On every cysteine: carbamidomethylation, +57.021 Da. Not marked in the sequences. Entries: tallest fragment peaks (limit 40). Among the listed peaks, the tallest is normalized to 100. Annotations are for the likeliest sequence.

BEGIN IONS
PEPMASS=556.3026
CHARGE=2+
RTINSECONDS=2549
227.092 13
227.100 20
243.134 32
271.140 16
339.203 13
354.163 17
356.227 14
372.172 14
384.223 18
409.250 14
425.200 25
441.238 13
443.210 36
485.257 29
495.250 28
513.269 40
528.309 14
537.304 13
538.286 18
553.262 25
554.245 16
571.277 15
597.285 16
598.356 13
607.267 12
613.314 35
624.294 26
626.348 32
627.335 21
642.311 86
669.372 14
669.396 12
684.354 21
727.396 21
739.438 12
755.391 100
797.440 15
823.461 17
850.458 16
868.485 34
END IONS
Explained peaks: b3 (271.140) | b4 (384.223) | b5 (513.269) | b6 (642.311) | b7 (755.391) | b8 (868.485) | y2-NH3 (227.100) | y3-H2O (339.203) | y7-H2O (823.461) | b5-H2O (495.250) | b6-H2O (624.294) | b8-H2O (850.458) | a7 (727.396) | int. LE (243.134)
Top candidate: AQALEELLQP
ID confidence: very high, 99%
Theoretical neutral mass: 1110.5921 Da; Error: -1.3 ppm; Explained intensity: 49%; Cleavages seen: 6 of 9; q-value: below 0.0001; Source protein: Lysozyme inhibitor LprI-like N-terminal domain-containing protein (CCNA_03089, A0A0H3CBD6); Position in protein: 128-137; Measured neutral mass: 1110.591 Da; Stretches of unproven order: A1-A3, Q9-P10

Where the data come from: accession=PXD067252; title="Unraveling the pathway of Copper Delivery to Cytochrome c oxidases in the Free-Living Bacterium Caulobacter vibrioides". Taxon: Caulobacter vibrioides NA1000. The sample: strain: NA1000; material: whole cells. The sample was digested using trypsin. Spectra were acquired on timsTOF Pro.